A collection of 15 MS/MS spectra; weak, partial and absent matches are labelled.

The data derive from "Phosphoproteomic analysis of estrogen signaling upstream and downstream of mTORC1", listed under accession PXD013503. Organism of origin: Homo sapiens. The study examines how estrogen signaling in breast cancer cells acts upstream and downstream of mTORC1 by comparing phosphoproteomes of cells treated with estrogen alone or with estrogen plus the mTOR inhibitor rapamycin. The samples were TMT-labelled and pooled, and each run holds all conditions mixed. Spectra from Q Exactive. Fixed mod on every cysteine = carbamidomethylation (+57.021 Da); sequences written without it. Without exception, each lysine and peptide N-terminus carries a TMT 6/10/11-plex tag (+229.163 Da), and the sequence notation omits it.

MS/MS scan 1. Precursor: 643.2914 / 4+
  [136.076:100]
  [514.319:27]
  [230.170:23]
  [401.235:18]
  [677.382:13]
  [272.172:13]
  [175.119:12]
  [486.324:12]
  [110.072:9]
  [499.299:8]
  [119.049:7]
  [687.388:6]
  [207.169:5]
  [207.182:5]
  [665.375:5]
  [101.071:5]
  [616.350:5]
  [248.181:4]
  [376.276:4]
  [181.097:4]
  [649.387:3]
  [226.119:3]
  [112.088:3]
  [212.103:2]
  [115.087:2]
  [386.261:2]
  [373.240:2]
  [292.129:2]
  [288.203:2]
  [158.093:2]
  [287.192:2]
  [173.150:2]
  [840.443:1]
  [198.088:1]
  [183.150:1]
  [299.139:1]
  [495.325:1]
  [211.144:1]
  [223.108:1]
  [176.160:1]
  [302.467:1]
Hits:
1) GNIYYQSYEHRS[Phospho]PS[Phospho]PNIR, probability 0.75
2) GNIYYQS[Phospho]YEHRSPS[Phospho]PNIR, probability 0.15
Identified fragments (best match):
imm(Q)	101.071
imm(H)	110.072
imm(R-NH3)	112.088
imm(Y)	136.076
y1-NH3	158.093
y1	175.119
int PN	212.103
cleaved tag	230.170
b1	287.192
y2	288.203
int YQ	292.129
a2	373.240
b2	401.235
a3	486.324
y4	499.299
b3	514.319
a4	649.387
y6-H3PO4	665.375
b4	677.382
b5	840.443

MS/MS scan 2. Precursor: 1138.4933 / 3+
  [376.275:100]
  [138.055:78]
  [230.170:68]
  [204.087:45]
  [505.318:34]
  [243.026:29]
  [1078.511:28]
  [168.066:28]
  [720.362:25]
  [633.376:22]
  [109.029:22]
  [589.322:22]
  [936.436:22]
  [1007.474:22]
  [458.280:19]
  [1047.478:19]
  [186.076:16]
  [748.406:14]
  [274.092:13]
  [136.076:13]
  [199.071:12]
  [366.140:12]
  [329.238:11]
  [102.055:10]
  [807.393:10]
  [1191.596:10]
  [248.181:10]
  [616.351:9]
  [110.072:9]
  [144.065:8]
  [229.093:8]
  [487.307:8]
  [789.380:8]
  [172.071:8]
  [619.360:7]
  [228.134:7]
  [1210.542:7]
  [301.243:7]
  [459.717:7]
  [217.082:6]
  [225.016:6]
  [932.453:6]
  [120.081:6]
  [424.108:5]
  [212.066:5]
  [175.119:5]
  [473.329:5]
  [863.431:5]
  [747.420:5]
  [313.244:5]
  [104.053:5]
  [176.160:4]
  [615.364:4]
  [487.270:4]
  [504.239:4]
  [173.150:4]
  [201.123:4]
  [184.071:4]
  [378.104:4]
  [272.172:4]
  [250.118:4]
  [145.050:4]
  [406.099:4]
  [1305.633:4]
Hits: unknown

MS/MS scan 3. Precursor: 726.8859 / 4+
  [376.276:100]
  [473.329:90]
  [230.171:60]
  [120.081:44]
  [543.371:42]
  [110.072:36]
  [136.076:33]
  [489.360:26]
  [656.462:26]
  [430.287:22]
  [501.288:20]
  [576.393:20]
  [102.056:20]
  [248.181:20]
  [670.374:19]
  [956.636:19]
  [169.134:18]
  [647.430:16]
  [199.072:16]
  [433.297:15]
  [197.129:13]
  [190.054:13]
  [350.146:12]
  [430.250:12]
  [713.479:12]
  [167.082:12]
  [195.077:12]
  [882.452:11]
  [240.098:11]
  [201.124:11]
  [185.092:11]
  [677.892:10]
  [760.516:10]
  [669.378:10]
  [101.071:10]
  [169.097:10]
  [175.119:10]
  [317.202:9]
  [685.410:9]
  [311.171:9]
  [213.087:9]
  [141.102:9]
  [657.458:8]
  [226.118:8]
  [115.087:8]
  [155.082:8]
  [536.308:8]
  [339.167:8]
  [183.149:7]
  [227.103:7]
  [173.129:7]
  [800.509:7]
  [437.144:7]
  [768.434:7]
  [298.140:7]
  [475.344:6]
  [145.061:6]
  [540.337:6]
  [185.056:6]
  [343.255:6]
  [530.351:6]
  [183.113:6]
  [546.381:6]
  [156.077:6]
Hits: unassigned

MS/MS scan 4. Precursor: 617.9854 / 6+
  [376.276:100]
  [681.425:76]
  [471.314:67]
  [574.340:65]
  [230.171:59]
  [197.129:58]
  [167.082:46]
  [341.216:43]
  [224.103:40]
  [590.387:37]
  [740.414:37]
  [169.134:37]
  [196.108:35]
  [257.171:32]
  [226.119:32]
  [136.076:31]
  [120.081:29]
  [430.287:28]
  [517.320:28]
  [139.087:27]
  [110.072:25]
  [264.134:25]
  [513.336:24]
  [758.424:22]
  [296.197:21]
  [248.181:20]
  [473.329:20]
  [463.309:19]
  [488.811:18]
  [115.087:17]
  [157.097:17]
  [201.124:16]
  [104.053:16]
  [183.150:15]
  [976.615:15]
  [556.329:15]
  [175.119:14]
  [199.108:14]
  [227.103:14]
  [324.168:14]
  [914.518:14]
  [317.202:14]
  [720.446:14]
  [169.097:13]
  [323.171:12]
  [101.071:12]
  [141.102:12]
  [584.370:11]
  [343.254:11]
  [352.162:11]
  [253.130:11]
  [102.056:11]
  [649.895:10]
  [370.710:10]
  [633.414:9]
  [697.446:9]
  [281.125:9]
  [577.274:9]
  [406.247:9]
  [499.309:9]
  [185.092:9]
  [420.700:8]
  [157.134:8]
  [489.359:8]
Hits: unassigned

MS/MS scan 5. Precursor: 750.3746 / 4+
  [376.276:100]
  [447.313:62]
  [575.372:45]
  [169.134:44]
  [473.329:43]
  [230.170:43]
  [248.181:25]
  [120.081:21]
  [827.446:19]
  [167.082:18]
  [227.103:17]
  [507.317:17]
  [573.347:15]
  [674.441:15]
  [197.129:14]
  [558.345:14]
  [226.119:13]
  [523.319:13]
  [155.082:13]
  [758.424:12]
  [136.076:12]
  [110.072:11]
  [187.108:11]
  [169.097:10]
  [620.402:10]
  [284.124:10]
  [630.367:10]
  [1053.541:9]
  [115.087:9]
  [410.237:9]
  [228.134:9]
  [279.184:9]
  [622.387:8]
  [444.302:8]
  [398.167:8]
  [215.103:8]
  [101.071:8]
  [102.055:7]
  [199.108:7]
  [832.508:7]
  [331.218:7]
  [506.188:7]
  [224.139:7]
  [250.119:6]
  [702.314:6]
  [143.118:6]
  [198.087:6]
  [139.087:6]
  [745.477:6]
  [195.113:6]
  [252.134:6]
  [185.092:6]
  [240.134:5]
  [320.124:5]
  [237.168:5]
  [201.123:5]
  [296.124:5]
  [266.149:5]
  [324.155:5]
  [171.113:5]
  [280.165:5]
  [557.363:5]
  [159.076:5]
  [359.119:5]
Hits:
1) TIEGQS[Phospho]PEPVFGDADVDVSAVQAK selected as M+1, probability 0.99
Identified fragments:
imm(Q)	101.071
imm(E)	102.055
imm(F)	120.081
cleaved tag	230.170
int FGD	320.124
int PEP	324.155
b1	331.218
int GDAD	359.119
y1	376.276
b2	444.302
y2	447.313
y3-H2O	557.363
y3-NH3	558.345
b3	573.347
y3	575.372
b4	630.367
y4	674.441
y5	745.477
b5	758.424
b6-H3PO4	827.446
y6	832.508
b8-H3PO4	1053.541

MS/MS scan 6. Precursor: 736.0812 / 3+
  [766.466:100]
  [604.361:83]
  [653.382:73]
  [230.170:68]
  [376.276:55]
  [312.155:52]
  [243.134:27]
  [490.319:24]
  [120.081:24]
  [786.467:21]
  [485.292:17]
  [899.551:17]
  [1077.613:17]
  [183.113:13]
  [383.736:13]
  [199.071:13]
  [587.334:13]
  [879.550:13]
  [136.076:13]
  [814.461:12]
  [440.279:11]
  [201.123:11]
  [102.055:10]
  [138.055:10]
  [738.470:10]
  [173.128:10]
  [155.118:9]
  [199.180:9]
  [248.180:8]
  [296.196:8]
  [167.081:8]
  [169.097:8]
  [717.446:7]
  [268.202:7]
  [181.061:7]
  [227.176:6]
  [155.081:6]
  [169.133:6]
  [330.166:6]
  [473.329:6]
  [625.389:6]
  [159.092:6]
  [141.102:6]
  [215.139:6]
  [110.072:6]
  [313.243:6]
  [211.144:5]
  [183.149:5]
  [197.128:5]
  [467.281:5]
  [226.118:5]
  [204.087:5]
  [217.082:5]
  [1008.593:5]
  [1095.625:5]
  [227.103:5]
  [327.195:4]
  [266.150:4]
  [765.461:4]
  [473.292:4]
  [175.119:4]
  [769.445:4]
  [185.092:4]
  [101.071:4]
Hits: unidentified

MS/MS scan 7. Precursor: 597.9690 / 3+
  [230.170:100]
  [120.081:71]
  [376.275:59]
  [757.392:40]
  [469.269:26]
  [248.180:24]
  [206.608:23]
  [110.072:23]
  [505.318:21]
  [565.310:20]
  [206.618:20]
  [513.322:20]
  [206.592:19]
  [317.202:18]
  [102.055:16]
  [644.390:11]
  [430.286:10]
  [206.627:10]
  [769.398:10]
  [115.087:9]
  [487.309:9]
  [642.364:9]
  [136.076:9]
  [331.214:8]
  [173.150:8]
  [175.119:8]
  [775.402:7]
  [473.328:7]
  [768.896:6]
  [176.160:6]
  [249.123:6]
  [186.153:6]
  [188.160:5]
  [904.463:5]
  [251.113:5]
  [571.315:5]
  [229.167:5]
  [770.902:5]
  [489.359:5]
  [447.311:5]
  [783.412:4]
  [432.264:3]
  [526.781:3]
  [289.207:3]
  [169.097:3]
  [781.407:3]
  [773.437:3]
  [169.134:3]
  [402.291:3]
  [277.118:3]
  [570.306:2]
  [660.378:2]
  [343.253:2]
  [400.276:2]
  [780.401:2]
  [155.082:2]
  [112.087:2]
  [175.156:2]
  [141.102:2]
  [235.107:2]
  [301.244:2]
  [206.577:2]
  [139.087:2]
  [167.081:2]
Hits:
1) SLT[Phospho]EDFEREK, probability 0.99
Mass error: -0.3 ppm
Identified fragments:
imm(E)	102.055
imm(R-NH3)	112.087
imm(F)	120.081
cleaved tag	230.170
int FE-CO	249.123
int FE	277.118
a1	289.207
b1	317.202
y3^2	331.214
y1	376.275
a2	402.291
b2	430.286
y5^2	469.269
y2-H2O	487.309
y2	505.318
b3-H3PO4	513.322
y6^2	526.781
parent-H3PO4^3	565.310
b4-H3PO4	642.364
y3-NH3	644.390
b5-H3PO4	757.392
y4-NH3	773.437
b6-H3PO4	904.463

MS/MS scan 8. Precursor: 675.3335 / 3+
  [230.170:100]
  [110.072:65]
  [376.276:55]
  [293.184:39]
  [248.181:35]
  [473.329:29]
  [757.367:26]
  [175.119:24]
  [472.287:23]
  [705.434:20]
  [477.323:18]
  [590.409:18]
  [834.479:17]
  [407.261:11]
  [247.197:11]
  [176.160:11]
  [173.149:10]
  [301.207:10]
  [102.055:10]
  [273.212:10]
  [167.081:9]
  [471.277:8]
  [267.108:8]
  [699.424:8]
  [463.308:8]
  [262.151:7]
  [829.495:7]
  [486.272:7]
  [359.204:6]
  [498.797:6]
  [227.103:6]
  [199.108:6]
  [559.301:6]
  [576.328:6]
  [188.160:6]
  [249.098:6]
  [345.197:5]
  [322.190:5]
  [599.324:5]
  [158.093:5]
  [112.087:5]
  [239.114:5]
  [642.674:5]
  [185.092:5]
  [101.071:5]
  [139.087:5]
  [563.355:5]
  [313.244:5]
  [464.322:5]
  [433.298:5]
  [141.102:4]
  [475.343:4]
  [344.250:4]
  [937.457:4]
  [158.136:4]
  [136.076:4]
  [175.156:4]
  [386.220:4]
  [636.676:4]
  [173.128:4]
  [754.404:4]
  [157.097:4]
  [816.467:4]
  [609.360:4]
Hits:
1) ASNGDT[Phospho]PTHEDLTK, probability 0.75
2) ASNGDTPT[Phospho]HEDLTK, probability 0.10
Identified fragments (best match):
imm(E)	102.055
imm(H)	110.072
cleaved tag	230.170
a1	273.212
b1	301.207
y1	376.276
y2	477.323
y6^2	486.272
b4	559.301
y3	590.409
parent-H3PO4^3	642.674
y4	705.434
b6-H3PO4	757.367
y5-H2O	816.467
y5	834.479

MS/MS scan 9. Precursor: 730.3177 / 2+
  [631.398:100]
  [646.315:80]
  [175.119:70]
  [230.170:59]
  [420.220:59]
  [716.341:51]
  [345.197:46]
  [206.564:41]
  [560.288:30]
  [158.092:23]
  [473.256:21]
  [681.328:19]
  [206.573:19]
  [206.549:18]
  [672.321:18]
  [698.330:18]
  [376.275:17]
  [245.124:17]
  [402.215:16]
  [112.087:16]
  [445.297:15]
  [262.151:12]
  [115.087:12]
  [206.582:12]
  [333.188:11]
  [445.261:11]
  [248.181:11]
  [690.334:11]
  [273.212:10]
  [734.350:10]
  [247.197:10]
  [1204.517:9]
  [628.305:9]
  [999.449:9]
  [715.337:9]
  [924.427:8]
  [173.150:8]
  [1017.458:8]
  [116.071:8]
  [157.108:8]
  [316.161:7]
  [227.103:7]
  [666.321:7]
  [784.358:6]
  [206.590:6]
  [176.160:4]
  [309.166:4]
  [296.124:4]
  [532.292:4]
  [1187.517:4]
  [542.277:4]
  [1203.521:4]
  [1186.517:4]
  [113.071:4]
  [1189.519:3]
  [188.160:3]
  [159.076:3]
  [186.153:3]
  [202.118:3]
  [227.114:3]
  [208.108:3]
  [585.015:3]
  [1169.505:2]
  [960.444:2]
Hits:
1) DGASSS[Phospho]PESASR, probability 0.95
Mass error: +1.2 ppm
Identified fragments:
imm(R-NH3)	112.087
y1-H2O	157.108
y1-NH3	158.092
int AS	159.076
y1	175.119
int PE	227.103
cleaved tag	230.170
y2-NH3	245.124
y2	262.151
y3-NH3	316.161
y3	333.188
b1	345.197
b2	402.215
y4	420.220
a3	445.261
b3	473.256
a4	532.292
b4-H2O	542.277
b4	560.288
y6-H2O	628.305
y6	646.315
parent-H3PO4^2	681.328
y7-H3PO4	715.337
b6-H3PO4	716.341
y10-H3PO4	960.444
y11-H3PO4	1017.458

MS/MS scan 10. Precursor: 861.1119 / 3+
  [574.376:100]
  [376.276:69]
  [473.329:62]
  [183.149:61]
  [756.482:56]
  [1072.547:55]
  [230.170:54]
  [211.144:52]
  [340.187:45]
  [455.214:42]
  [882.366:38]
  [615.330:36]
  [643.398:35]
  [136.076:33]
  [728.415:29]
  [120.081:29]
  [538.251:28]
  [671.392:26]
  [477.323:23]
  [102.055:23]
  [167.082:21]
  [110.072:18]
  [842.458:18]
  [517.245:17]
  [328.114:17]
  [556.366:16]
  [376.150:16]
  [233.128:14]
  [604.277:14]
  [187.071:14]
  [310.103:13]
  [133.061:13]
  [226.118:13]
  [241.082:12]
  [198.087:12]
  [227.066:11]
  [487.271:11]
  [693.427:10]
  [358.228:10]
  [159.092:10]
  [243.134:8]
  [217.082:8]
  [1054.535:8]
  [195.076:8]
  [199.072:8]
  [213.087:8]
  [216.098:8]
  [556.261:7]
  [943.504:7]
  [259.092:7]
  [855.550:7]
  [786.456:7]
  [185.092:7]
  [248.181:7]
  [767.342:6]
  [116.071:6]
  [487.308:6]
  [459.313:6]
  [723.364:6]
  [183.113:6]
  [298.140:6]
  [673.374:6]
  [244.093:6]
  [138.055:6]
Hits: none found

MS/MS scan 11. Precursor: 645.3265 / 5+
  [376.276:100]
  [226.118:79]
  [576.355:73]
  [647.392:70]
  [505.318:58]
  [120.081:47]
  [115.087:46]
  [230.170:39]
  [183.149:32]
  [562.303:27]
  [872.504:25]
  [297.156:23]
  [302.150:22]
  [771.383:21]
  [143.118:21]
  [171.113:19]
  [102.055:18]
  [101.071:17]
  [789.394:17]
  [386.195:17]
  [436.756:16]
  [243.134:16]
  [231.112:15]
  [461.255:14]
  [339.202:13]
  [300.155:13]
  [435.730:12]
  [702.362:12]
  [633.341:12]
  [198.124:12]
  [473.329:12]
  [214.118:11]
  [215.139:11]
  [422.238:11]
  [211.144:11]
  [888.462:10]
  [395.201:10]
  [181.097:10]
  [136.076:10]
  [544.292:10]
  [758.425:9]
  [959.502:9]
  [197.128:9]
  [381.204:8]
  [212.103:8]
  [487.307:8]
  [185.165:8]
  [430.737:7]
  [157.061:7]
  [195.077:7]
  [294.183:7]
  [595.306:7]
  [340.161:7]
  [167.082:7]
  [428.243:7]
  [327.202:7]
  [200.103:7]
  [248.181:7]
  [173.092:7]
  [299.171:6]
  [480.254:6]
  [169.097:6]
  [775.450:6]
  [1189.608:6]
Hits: no confident match

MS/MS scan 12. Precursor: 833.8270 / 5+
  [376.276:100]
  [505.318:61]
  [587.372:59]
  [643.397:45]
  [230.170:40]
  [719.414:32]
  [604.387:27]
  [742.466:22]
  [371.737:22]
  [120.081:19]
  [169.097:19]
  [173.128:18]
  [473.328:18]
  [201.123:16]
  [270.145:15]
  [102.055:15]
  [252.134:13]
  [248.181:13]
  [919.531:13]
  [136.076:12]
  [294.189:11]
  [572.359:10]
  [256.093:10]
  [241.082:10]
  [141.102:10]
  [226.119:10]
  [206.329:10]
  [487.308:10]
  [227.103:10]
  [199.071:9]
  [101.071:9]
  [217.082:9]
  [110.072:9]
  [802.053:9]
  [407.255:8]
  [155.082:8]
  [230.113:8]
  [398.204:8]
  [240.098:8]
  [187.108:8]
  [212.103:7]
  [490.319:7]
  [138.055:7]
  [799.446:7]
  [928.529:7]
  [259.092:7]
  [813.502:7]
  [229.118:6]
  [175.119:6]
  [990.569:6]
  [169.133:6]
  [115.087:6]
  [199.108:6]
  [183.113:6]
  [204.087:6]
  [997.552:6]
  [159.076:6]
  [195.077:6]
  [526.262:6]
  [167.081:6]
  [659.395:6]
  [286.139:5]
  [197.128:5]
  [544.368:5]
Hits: none found

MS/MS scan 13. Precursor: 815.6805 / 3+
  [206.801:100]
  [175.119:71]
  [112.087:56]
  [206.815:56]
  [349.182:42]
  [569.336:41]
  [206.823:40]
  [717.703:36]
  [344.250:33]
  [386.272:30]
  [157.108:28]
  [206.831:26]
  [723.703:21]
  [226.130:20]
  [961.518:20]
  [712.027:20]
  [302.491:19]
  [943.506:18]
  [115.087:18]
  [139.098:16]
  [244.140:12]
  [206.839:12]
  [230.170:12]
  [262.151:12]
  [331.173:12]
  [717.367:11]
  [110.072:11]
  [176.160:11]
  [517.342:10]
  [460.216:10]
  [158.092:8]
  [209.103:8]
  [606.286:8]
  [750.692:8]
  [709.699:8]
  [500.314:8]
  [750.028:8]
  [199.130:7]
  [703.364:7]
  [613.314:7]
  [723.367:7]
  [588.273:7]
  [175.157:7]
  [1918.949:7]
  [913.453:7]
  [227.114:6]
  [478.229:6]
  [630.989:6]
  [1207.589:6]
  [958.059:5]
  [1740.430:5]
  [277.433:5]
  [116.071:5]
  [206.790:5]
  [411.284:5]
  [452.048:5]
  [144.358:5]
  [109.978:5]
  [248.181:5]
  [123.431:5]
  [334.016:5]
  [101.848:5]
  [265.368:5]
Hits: unidentified

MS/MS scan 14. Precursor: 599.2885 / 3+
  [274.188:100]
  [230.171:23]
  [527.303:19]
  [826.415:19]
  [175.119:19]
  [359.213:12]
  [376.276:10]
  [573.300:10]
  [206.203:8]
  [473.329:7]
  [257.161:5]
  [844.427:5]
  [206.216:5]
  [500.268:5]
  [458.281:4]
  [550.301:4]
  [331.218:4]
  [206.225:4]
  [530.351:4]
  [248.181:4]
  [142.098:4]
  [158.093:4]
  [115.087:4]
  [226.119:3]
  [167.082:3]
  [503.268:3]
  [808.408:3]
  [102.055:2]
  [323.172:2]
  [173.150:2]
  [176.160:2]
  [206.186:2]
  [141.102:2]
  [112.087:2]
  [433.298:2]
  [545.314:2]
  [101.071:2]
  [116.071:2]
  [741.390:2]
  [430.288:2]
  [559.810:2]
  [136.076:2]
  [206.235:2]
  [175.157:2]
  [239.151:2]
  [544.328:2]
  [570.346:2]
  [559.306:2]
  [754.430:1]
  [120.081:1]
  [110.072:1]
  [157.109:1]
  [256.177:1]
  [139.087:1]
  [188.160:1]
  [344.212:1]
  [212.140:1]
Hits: no peptide assigned

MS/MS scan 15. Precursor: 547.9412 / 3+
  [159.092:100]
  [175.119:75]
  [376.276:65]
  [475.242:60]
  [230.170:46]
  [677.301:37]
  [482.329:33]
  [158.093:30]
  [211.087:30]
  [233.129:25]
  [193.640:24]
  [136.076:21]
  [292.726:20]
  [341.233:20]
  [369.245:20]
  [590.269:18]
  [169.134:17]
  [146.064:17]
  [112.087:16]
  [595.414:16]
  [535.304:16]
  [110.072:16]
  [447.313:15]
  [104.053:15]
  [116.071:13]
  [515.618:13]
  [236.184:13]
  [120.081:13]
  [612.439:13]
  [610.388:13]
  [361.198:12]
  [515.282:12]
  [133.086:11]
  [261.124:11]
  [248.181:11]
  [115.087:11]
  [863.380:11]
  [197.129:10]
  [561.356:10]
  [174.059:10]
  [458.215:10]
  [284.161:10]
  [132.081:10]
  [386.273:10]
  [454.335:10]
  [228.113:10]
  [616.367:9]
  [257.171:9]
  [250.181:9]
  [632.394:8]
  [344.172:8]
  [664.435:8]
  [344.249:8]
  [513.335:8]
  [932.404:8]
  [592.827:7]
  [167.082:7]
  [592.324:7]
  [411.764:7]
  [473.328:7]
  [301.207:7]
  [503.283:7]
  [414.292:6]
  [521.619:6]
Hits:
1) RLLS[Phospho]WSDNWR, probability 0.99
Mass error: -0.6 ppm
Identified fragments:
imm(R-NH3)	112.087
y1-NH3	158.093
imm(W)	159.092
y1	175.119
b1^2	193.640
cleaved tag	230.170
b2^2	250.181
b4-H3PO4^2	341.233
y2-NH3	344.172
y2	361.198
b1	386.273
y3-NH3	458.215
y3	475.242
b2-NH3	482.329
parent-H3PO4^3	515.282
parent-H3PO4^3 isotope	515.618
b7-H3PO4^2	535.304
y4	590.269
b8-H3PO4^2	592.324
b8-H3PO4^2 isotope	592.827
b3-NH3	595.414
b3	612.439
y5	677.301
y6	863.380
y7-H3PO4	932.404